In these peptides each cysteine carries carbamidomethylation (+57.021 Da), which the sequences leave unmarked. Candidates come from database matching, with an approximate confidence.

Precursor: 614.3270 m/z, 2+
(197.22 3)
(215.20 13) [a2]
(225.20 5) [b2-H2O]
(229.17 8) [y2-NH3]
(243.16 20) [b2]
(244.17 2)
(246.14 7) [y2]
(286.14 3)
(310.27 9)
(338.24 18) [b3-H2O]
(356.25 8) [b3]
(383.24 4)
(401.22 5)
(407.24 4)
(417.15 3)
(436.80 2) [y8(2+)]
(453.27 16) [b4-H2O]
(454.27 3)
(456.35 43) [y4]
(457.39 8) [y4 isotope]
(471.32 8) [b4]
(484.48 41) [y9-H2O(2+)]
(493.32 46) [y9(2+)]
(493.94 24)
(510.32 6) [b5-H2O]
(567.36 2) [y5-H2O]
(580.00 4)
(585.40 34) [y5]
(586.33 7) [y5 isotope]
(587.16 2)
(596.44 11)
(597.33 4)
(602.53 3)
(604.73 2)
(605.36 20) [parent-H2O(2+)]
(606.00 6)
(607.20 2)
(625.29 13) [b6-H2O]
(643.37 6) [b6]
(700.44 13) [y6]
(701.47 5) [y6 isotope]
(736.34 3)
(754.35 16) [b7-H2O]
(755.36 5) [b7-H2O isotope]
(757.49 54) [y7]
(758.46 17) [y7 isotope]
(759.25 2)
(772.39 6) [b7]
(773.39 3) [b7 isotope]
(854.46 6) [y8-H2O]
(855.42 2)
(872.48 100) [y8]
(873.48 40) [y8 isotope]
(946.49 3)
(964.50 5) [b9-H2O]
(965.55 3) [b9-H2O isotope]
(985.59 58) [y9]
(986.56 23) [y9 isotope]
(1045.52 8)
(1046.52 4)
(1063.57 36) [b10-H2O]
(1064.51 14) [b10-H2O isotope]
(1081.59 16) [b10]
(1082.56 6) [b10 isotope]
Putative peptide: EIIDGDEPLVK
P(correct): 99%
Next best: none
Modifications: none
Chemical formula: C54H90N12O20
Theoretical neutral mass: 1226.6394 Da
Mass error: +0.0 ppm
Share of listed intensity explained: 87%
Bond coverage: 8 of 10
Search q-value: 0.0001
Source protein: DNA-directed RNA polymerase subunit omega (rpoZ, A0AAC9QUC9)
Organism: Eubacterium limosum

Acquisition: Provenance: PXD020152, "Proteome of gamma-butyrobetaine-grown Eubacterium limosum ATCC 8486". The sample was taken from Eubacterium limosum. Conditions of this sample: strain: ATCC 8486; genome: CP019962.1; material: cells; treatment: gamma-butyrobetaine as growth substrate; dose: 50 mM; medium: defined anaerobic low salt medium. The peptides come from proteins digested with trypsin. Instrument used: Orbitrap Fusion. The fragment scans are low resolution (about ±0.5 m/z).